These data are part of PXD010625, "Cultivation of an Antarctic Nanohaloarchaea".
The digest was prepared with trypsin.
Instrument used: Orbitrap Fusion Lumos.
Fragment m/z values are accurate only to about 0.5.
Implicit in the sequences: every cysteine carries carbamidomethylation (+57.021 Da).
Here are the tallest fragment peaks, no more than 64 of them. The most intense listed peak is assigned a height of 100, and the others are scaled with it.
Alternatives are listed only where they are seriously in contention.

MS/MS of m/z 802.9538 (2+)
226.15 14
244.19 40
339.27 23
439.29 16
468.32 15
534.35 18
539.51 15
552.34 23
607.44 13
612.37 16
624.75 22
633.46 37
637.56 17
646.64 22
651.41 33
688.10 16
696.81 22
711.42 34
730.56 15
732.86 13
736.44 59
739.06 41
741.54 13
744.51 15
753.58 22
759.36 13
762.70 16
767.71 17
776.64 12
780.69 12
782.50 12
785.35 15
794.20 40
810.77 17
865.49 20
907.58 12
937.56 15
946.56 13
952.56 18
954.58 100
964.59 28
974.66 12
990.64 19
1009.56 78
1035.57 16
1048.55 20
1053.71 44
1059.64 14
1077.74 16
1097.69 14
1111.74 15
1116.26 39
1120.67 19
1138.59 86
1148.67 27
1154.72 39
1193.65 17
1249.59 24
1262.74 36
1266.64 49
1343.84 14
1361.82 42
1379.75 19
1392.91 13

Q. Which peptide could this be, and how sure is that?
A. VITHTVPSELANVPK (0.99)

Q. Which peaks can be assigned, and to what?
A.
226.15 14 y2-H2O+
244.19 40 y2+
339.27 23 ?
439.29 16 y4-H2O+
468.32 15 ?
534.35 18 b5-H2O+
539.51 15 b10++
552.34 23 b5+
607.44 13 ?
612.37 16 ?
624.75 22 ?
633.46 37 b6-H2O+
637.56 17 ?
646.64 22 y12++
651.41 33 b6+
688.10 16 ?
696.81 22 ?
711.42 34 ?
730.56 15 b7-H2O+
732.86 13 ?
736.44 59 ?
739.06 41 ?
741.54 13 ?
744.51 15 ?
753.58 22 y14++
759.36 13 ?
762.70 16 ?
767.71 17 ?
776.64 12 ?
780.69 12 ?
782.50 12 ?
785.35 15 ?
794.20 40 parent-H2O++
810.77 17 ?
865.49 20 ?
907.58 12 ?
937.56 15 y9-NH3+
946.56 13 b9-H2O+
952.56 18 ?
954.58 100 y9+
964.59 28 b9+
974.66 12 ?
990.64 19 ?
1009.56 78 ?
1035.57 16 ?
1048.55 20 ?
1053.71 44 y10+
1059.64 14 b10-H2O+
1077.74 16 b10+
1097.69 14 ?
1111.74 15 ?
1116.26 39 ?
1120.67 19 a11+
1138.59 86 ?
1148.67 27 b11+
1154.72 39 y11+
1193.65 17 ?
1249.59 24 ?
1262.74 36 b12+
1266.64 49 ?
1343.84 14 b13-H2O+
1361.82 42 b13+
1379.75 19 ?
1392.91 13 y13+

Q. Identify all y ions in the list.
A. y2, y9, y10, y11, y12, y13 and y14.

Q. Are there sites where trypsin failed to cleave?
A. None were missed.

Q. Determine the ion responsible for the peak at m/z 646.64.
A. The ion y12++ accounts for m/z 646.64: the last 12 residues (HTVPSELANVPK), charge 2+.

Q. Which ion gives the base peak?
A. m/z 954.58 is labelled y9+, which refers to the last 9 residues (PSELANVPK), charge 1+.